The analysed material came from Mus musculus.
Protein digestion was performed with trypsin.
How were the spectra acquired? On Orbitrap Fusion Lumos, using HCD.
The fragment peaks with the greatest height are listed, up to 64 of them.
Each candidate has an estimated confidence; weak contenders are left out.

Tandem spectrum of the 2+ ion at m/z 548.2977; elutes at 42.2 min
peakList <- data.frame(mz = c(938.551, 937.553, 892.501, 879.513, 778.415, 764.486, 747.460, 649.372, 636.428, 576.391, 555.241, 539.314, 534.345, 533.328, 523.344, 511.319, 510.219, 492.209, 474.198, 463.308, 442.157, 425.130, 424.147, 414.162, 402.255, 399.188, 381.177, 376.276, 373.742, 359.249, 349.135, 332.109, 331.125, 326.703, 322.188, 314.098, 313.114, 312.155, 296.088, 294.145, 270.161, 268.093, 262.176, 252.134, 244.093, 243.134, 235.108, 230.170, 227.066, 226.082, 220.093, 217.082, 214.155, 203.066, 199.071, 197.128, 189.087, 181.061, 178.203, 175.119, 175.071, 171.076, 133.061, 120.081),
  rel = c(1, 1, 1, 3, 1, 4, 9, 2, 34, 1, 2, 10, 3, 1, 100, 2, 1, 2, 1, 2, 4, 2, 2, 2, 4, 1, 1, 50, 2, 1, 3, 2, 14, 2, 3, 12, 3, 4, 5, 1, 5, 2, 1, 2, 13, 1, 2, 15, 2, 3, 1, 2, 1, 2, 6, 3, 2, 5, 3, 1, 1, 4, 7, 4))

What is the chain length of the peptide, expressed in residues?
A total of 7 residues.

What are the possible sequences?
- ESDQLFK[TMT6plex] | 99%

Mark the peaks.
y(2) 523.344, y(1) 376.276, y(3) 636.428, cleaved tag 230.170, int. SDQ 331.125, int. DQ 244.093, b(3)-H2O 314.098, y(4)-NH3 747.460, b(2)-H2O 199.071, y(4) 764.486, Imm-F 120.081, b(4)-H2O 442.157, int. SDQ-H2O 313.114, y(5) 879.513, a(2) 189.087, int. SD 203.066, b(2) 217.082, b(5)-H2O 555.241, b(3) 332.109, y(1)-NH3 359.249, int. SD-CO 175.071